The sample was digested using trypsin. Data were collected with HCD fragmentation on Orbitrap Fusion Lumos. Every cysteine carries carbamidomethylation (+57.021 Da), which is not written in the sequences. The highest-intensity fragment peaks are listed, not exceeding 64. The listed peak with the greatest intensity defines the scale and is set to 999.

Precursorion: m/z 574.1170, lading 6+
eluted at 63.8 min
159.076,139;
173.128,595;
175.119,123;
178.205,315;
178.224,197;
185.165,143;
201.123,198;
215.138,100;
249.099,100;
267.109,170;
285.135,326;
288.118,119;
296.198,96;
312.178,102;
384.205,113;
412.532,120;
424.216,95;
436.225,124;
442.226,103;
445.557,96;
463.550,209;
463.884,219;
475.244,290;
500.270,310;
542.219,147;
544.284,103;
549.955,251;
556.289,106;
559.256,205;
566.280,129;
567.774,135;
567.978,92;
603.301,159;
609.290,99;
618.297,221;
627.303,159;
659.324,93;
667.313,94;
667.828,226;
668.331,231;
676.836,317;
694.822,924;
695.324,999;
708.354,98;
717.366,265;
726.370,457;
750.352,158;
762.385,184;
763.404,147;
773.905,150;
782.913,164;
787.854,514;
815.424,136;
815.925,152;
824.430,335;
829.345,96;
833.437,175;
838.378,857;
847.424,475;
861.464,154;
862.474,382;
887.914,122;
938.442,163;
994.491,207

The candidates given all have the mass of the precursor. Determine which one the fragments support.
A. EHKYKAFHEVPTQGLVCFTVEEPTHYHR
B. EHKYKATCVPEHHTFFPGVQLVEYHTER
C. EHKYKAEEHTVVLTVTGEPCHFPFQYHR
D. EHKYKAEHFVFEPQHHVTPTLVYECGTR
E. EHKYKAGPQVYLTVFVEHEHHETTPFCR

Which one? C, EHKYKAEEHTVVLTVTGEPCHFPFQYHR. b and y ion matches: 4 for A, 2 for B, 21 for C, 2 for D and 2 for E.

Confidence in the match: secure, 99%
Peak identities:
| m/z | ion |
|---|---|
| 159.076 | internal TG |
| 173.128 | internal TV-CO |
| 175.119 | y1 |
| 201.123 | internal TV |
| 215.138 | internal LT |
| 249.099 | b2-H2O |
| 267.109 | b2 |
| 285.135 | internal HF |
| 288.118 | internal TGE |
| 312.178 | y2 |
| 424.216 | y6^2 |
| 463.550 | y10^3 |
| 463.884 | y10^3 M+1 |
| 475.244 | y3 |
| 542.219 | internal PCHF |
| 559.256 | y13^3 |
| 566.280 | y8^2 |
| 567.774 | b9-H2O^2 |
| 603.301 | y4 |
| 618.297 | b10-H2O^2 |
| 627.303 | b10^2 |
| 667.828 | b11-H2O^2 |
| 668.331 | b11-H2O^2 M+1 |
| 676.836 | b11^2 |
| 694.822 | y10^2 |
| 695.324 | y10^2 M+1 |
| 717.366 | b12-H2O^2 |
| 726.370 | b12^2 |
| 773.905 | b13-H2O^2 |
| 782.913 | b13^2 |
| 787.854 | y12^2 |
| 824.430 | b14-H2O^2 |
| 833.437 | b14^2 |
| 838.378 | y13^2 |
| 847.424 | y6 |
| 887.914 | y14^2 |
| 938.442 | y15^2 |
| 994.491 | y7 |